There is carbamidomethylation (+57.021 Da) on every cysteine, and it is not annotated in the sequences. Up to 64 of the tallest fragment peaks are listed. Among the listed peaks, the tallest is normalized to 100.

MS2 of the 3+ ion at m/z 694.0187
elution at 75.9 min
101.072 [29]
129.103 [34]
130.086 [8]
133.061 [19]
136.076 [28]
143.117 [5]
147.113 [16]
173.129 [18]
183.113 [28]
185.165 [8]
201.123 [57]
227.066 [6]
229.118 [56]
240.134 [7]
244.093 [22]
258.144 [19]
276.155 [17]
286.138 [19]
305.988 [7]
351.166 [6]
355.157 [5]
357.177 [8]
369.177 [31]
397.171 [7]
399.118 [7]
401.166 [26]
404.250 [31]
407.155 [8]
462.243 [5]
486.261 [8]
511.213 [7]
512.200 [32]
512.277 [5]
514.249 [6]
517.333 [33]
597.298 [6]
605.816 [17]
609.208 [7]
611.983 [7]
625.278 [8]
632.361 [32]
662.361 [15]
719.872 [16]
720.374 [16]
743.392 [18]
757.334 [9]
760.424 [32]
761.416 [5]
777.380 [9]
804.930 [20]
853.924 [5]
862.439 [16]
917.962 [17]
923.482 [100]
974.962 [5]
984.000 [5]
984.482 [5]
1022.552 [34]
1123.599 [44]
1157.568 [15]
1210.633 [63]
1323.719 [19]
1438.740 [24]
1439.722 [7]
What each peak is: 147.113 is y1; 276.155 is y2; 404.250 is y3; 517.333 is y4; 632.361 is y5; 760.424 is y6; 923.482 is y7; 462.243 is y7++; 1022.552 is y8; 1123.599 is y9; 1210.633 is y10; 605.816 is y10++; 1323.719 is y11; 662.361 is y11++; 1438.740 is y12; 719.872 is y12++; 804.930 is y14++; 862.439 is y15++; 229.118 is b2; 357.177 is b3; 757.334 is b7; 1157.568 is b11; 129.103 is y1-H2O; 130.086 is y1-NH3; 258.144 is y2-H2O; 743.392 is y6-NH3; 853.924 is y15-NH3++; 917.962 is y16-NH3++; 511.213 is b5-H2O; 512.200 is b5-NH3; 625.278 is b6-NH3; 201.123 is a2; 244.093 is int DQ; 286.138 is int N[Deamidated]GI; 401.166 is int N[Deamidated]GID; 407.155 is int YQD; 101.072 is imm(Q); 136.076 is imm(Y); 720.374 is y12++ isotope
Ranking:
  IDQN[Deamidated]GIDLSTVYQDIKEK [confident, 98%]
PTMs: deamidation on N4 | Matched intensity: 81% | Protein: Tetracycline resistance protein Tn5397 (tetM, Q188V1) | Species: Clostridioides difficile | Neutral mass: 2079.034 Da

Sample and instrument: Organism of origin: Clostridioides difficile 630. The study characterises CotL, a spore coat protein of Clostridioides difficile needed for assembly of the spore coat and exosporium. Shotgun proteomics of purified spores was used to identify spore proteins. Only one run, from strain 630 spores, is deposited here. The sample: strain: 630; material: spores; extract: total spore proteins, urea 8 M. The enzyme used for digestion was trypsin. Instrument: Q Exactive HF, HCD.